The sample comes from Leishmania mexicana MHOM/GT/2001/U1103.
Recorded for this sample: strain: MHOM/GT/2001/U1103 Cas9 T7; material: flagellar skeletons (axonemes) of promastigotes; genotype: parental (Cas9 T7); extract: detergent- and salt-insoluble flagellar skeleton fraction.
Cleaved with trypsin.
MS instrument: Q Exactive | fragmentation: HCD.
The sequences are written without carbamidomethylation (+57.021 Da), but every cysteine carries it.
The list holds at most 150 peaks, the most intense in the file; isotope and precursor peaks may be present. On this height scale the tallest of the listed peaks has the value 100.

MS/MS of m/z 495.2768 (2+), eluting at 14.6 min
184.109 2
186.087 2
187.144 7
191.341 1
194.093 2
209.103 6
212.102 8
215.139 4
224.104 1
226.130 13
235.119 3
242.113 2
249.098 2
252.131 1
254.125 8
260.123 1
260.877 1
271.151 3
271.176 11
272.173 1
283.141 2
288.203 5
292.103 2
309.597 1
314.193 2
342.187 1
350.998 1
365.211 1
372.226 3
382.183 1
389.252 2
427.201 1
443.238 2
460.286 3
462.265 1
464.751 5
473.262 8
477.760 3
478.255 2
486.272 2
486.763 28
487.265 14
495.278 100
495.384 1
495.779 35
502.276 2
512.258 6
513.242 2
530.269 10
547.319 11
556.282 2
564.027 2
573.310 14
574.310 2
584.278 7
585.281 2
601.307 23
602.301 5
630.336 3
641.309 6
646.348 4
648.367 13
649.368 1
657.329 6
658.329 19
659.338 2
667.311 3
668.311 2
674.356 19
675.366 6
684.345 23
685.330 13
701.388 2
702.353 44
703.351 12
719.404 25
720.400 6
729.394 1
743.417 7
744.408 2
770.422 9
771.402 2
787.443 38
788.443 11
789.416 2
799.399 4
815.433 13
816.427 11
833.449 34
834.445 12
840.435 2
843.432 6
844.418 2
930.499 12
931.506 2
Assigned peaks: 186.087 int NA | 187.144 int TI-CO | 215.139 int TI | 242.113 int ATS-H2O | 254.125 b2-NH3+ | 260.123 int ATS | 271.151 b2+ | 271.176 y2-NH3+ | 288.203 y2+ | 314.193 a3+ | 342.187 b3+ | 372.226 y3-NH3+ | 389.252 y3+ | 443.238 b4+ | 460.286 y4+ | 486.272 precursor-H2O++ | 486.763 precursor-NH3++ | 487.265 precursor-NH3++ iso1 | 495.278 precursor++ | 495.779 precursor++ iso1 | 502.276 a5+ | 512.258 b5-H2O+ | 513.242 b5-NH3+ | 530.269 b5+ | 547.319 y5+ | 573.310 a6+ | 574.310 a6+ iso1 | 584.278 b6-NH3+ | 585.281 b6-NH3+ iso1 | 601.307 b6+ | 648.367 y6+ | 649.368 y6+ iso1 | 674.356 a7+ | 675.366 a7+ iso1 | 684.345 b7-H2O+ | 685.330 b7-NH3+ | 701.388 y7-H2O+ | 702.353 b7+ | 703.351 b7+ iso1 | 719.404 y7+ | 787.443 a8+ | 788.443 a8+ iso1 | 815.433 b8+ | 833.449 y8+ | 834.445 y8+ iso1
Putative peptide: RNATSATIR
Match confidence: high
Elemental formula: C39H72N16O14; Monoisotopic mass: 988.5414 Da; Matched intensity: 75%; Taxon: Leishmania mexicana